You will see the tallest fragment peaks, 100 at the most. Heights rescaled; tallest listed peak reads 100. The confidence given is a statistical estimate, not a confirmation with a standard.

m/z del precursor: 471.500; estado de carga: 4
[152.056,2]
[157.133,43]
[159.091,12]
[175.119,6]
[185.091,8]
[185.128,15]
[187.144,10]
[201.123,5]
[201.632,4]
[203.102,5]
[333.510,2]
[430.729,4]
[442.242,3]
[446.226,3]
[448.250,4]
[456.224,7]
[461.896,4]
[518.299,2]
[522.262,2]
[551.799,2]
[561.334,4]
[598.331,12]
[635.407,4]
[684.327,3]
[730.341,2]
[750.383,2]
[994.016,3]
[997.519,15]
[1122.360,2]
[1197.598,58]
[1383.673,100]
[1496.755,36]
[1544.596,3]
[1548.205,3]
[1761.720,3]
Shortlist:
1. ALTTIWAEHLSEEARR 99%
Modifications: none; Molecular formula: C82H131N25O26; Calculated monoisotopic mass: 1881.9697 Da; Explained intensity: 81%; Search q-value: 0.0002; Species: Caenorhabditis elegans; Neutral mass: 1881.971 Da
Fragment annotation: 1383.673 (y11); 1197.598 (y10); 157.133 (a2); 1496.755 (y12); 997.519 (y8); 185.128 (b2); 159.091 (immonium W); 185.091 (internal TT-H2O); 175.119 (y1); 201.123 (internal LS); 203.102 (internal TT); 430.729 (y7++); 201.632 (y3++); 461.896 (y11+++); 730.341 (y6-NH3)

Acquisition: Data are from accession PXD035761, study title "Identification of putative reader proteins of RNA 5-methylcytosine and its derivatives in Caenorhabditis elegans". The sample was prepared from Caenorhabditis elegans. Experimental condition: material: whole worm lysate, RNA bait pulldown; time: gravid adult; medium: NGM plates with E. coli HB101. Protease used: trypsin. MS used: Q Exactive. Where isotope peaks gave a fragment's charge, it was converted to its singly charged m/z.